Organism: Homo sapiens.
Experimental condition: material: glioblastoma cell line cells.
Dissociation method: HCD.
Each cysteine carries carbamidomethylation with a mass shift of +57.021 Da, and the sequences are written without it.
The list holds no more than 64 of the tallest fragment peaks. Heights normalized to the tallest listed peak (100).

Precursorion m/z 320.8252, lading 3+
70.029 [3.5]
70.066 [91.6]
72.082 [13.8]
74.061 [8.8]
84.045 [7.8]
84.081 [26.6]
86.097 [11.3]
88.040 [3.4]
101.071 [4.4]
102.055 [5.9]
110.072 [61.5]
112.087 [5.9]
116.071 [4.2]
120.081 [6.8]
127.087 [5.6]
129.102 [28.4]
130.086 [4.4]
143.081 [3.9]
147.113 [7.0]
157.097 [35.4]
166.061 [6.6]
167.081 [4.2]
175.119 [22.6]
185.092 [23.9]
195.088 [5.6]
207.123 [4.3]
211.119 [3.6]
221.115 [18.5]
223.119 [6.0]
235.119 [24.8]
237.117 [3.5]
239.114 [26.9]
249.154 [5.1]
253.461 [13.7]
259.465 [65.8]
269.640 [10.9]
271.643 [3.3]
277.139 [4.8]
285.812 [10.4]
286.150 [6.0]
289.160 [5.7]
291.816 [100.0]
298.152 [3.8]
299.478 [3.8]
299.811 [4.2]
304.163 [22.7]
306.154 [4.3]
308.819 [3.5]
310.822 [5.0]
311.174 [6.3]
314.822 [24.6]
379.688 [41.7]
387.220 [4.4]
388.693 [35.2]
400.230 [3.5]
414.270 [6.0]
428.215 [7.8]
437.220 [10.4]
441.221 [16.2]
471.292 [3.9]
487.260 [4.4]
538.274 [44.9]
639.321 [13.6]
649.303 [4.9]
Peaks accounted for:
m/z 70.066: immonium P
m/z 74.061: immonium T
m/z 84.045: immonium E-18
m/z 102.055: immonium E
m/z 110.072: immonium H
m/z 112.087: immonium R-17
m/z 157.097: a2
m/z 167.081: b2-18
m/z 175.119: y1
m/z 185.092: b2
m/z 207.123: int(PH-28)
m/z 211.119: int(HT-28)
m/z 221.115: y3(2+)
m/z 235.119: int(PH)
m/z 239.114: int(HT)
m/z 259.465: y6(3+)
m/z 269.640: y4(2+)
m/z 286.150: y2-18
m/z 291.816: y7(3+)
m/z 304.163: y2
m/z 314.822: p-18(3+)
m/z 379.688: y6-18(2+)
m/z 388.693: y6(2+)
m/z 428.215: y7-18(2+)
m/z 437.220: y7(2+)
m/z 441.221: y3
m/z 538.274: y4
m/z 639.321: y5
Candidates, best first:
1. SPHTPHER [good]
Calculated monoisotopic mass: 959.4573 Da | Precursor error: -3.7 ppm | Share of listed intensity explained: 75% | Cleavages seen: 7 of 7 | Source protein: Prolyl 3-hydroxylase 3 (P3H3, Q8IVL6)